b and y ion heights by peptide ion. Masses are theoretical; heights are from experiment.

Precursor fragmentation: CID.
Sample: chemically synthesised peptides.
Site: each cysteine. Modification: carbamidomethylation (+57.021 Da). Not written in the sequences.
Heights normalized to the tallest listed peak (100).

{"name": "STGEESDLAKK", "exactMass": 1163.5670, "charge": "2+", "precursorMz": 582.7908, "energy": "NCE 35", "peakList": [[488.751, 100, "y9++"], [574.356, 60, "y5"], [976.495, 51, "y9"], [790.430, 36, "y7"], [661.388, 30, "y6"], [459.329, 25, "y4"], [539.275, 18, "y10++"], [460.240, 9, "y8++"], [706.253, 9, "b7"], [1018.469, 8, "b10"], [189.087, 7, "b2"], [346.245, 7, "y3"], [504.194, 7, "b5"], [890.374, 7, "b9"], [275.208, 6, "y2"], [375.151, 6, "b4"], [919.473, 6, "y8"], [819.337, 4, "b8"], [395.719, 3, "y7++"], [509.738, 2, "b10++"], [246.108, 1, "b3"]]}

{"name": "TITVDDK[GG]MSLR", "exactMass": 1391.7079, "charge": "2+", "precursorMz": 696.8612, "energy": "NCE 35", "peakList": [[589.795, 100, "y9++"], [978.467, 45, "y7"], [1178.583, 29, "y9"], [1077.536, 19, "y8"], [375.235, 17, "y3"], [863.440, 17, "y6"], [506.276, 16, "y4"], [748.413, 14, "y5"], [316.187, 13, "b3"], [489.737, 11, "y7++"], [539.271, 11, "y8++"], [646.337, 7, "y10++"], [1018.487, 7, "b8"], [215.139, 6, "b2"], [530.282, 6, "b5"], [645.309, 6, "b6"], [1218.604, 6, "b10"], [288.203, 5, "y2"], [887.447, 5, "b7"], [1105.519, 4, "b9"], [509.747, 3, "b8++"], [609.805, 3, "b10++"], [415.255, 2, "b4"], [432.224, 2, "y6++"], [374.710, 1, "y5++"], [553.263, 1, "b9++"]]}

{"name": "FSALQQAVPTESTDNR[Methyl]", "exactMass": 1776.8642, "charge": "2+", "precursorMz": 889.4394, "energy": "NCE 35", "peakList": [[933.427, 100, "y8"], [845.452, 34, "b8"], [1032.496, 17, "y9"], [1103.533, 10, "y10"], [1231.591, 6, "y11"], [746.383, 5, "b7"], [606.284, 4, "y5"], [547.287, 2, "b5"], [675.346, 2, "b6"], [1172.595, 2, "b11"], [1359.650, 2, "y12"], [303.178, 1, "y2"], [735.327, 1, "y6"]]}

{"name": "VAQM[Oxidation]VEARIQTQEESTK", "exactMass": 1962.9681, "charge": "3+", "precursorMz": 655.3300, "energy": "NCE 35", "peakList": [[645.836, 100, "y11++"], [622.327, 83, "b11++"], [710.357, 71, "y12++"], [833.409, 69, "y14++"], [897.439, 51, "y15++"], [759.892, 47, "y13++"], [610.318, 33, "y10++"], [822.384, 32, "y7"], [451.232, 23, "b8++"], [932.957, 20, "y16++"], [532.267, 16, "y9++"], [571.803, 16, "b10++"], [750.877, 16, "b13++"], [593.278, 15, "y5"], [545.275, 14, "b5"], [248.160, 13, "y2"], [815.399, 11, "b14++"], [507.774, 10, "b9++"], [446.207, 9, "b4"], [950.443, 9, "y8"], [299.171, 8, "b3"], [464.235, 8, "y4"], [674.318, 7, "b6"], [721.336, 7, "y6"], [686.356, 6, "b12++"], [745.355, 6, "b7"], [475.725, 5, "y8++"], [909.439, 5, "b16++"], [901.456, 3, "b8"], [1014.540, 3, "b9"], [1063.527, 3, "y9"], [335.193, 2, "y3"], [361.172, 2, "y6++"]]}

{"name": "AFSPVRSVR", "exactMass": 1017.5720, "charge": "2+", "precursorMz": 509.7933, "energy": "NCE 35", "peakList": [[844.468, 100, "b8"], [175.119, 80, "y1"], [400.741, 61, "y7++"], [357.224, 43, "y6++"], [474.275, 41, "y8++"], [219.113, 32, "b2"], [361.219, 26, "y3"], [306.145, 16, "b3"], [800.474, 16, "y7"], [713.442, 15, "y6"], [658.367, 14, "b6"], [745.399, 14, "b7"], [502.266, 10, "b5"], [422.737, 9, "b8++"], [616.389, 8, "y5"], [274.187, 7, "y2"], [373.203, 5, "b7++"], [403.198, 5, "b4"], [308.698, 4, "y5++"], [259.164, 3, "y4++"], [517.320, 2, "y4"]]}

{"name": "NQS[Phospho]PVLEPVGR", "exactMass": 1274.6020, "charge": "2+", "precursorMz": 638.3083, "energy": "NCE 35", "peakList": [[428.262, 100, "y4"], [866.509, 65, "y8"], [557.304, 50, "y5"], [606.228, 37, "b5"], [410.107, 28, "b3"], [581.287, 22, "y10++"], [670.388, 22, "y6"], [848.355, 15, "b7"], [1033.508, 14, "y9"], [719.312, 13, "b6"], [243.109, 8, "b2"], [1044.476, 7, "b9"], [232.140, 6, "y2"], [433.758, 5, "y8++"], [517.258, 4, "y9++"], [769.457, 3, "y7"], [507.160, 2, "b4"], [331.209, 1, "y3"], [1101.498, 1, "b10"]]}

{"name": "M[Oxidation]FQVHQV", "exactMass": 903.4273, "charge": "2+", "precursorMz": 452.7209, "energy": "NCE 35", "peakList": [[383.204, 100, "y3"], [610.331, 86, "y5"], [394.181, 80, "b6++"], [482.272, 74, "y4"], [423.170, 51, "b3"], [295.111, 49, "b2"], [522.238, 37, "b4"], [659.297, 23, "b5"], [246.145, 14, "y2"], [757.399, 14, "y6"], [787.356, 11, "b6"]]}

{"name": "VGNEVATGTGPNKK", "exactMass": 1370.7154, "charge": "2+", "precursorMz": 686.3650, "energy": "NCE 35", "peakList": [[873.479, 100, "y9"], [802.442, 48, "y8"], [972.547, 34, "y10"], [701.394, 33, "y7"], [636.831, 22, "y13++"], [543.325, 20, "y5"], [608.320, 19, "y12++"], [400.183, 15, "b4"], [644.373, 11, "y6"], [499.251, 9, "b5"], [486.303, 8, "y4"], [1225.617, 7, "b13"], [271.140, 6, "b3"], [551.299, 6, "y11++"], [570.288, 6, "b6"], [437.243, 4, "y9++"], [829.405, 4, "b9"], [1101.590, 4, "y11"], [671.336, 3, "b7"], [728.357, 3, "b8"], [1097.522, 3, "b12"], [275.208, 2, "y2"], [886.427, 2, "b10"]]}

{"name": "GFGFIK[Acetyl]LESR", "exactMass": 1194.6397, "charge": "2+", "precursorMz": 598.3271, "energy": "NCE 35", "peakList": [[674.383, 100, "y5"], [787.467, 76, "y6"], [934.536, 60, "y7"], [504.278, 59, "y4"], [262.151, 56, "y2"], [522.271, 40, "b5"], [391.194, 39, "y3"], [692.377, 33, "b6"], [805.461, 32, "b7"], [991.557, 30, "y8"], [569.816, 29, "y9++"], [496.282, 26, "y8++"], [409.187, 22, "b4"], [467.771, 16, "y7++"], [1021.535, 12, "b9"], [394.237, 7, "y6++"], [205.097, 6, "b2"], [337.695, 4, "y5++"], [175.119, 3, "y1"], [511.271, 3, "b9++"]]}

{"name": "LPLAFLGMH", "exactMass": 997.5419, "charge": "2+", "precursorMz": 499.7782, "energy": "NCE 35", "peakList": [[443.236, 100, "y8++"], [788.412, 19, "y7"], [675.328, 17, "y6"], [604.291, 16, "y5"], [885.465, 14, "y8"], [211.144, 9, "b2"], [457.223, 8, "y4"], [344.139, 7, "y3"], [395.265, 6, "b4"], [324.228, 5, "b3"], [542.334, 4, "b5"], [156.077, 3, "y1"], [655.418, 3, "b6"], [843.480, 3, "b8"], [229.115, 2, "y4++"], [394.710, 2, "y7++"], [712.439, 1, "b7"]]}

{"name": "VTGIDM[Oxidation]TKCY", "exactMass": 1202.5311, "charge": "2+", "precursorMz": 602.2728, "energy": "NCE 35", "peakList": [[833.317, 100, "y6"], [1003.422, 95, "y8"], [862.434, 80, "b8"], [342.112, 73, "y2"], [502.215, 58, "y8++"], [511.736, 57, "b9++"], [552.739, 56, "y9++"], [571.254, 35, "y4"], [718.290, 30, "y5"], [1022.465, 25, "b9"], [470.207, 22, "y3"], [201.123, 21, "b2"], [486.256, 18, "b5"], [371.229, 15, "b4"], [734.339, 12, "b7"], [946.401, 9, "y7"], [1104.470, 9, "y9"], [182.081, 8, "y1"], [633.291, 7, "b6"], [258.145, 6, "b3"], [417.162, 5, "y6++"], [473.704, 4, "y7++"], [431.721, 3, "b8++"]]}

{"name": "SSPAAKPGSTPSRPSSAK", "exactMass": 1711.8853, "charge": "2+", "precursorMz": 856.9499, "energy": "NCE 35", "peakList": [[1171.607, 100, "y12"], [769.918, 28, "y16++"], [829.453, 8, "y8"], [414.198, 7, "b5"], [650.354, 7, "y13++"], [1299.702, 6, "y13"], [783.400, 4, "b9"], [1074.554, 4, "y11"], [489.267, 3, "y5"], [586.307, 3, "y12++"], [685.873, 3, "y14++"], [930.500, 3, "y9"], [1224.633, 3, "b13"], [343.161, 2, "b4"], [542.293, 2, "b6"], [884.447, 2, "b10"], [1017.532, 2, "y10"], [639.346, 1, "b7"], [748.379, 1, "b16++"], [813.434, 1, "y17++"], [1370.739, 1, "y14"]]}

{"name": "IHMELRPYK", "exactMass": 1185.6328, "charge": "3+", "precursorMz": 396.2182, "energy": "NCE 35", "peakList": [[407.229, 100, "y3"], [520.771, 47, "b8++"], [390.713, 38, "b6++"], [439.239, 38, "b7++"], [780.419, 37, "b6"], [147.113, 12, "y1"], [204.118, 11, "y3++"], [382.191, 8, "b3"], [310.176, 5, "y2"], [468.752, 5, "y7++"], [537.282, 4, "y8++"], [338.711, 3, "y5++"], [511.233, 3, "b4"]]}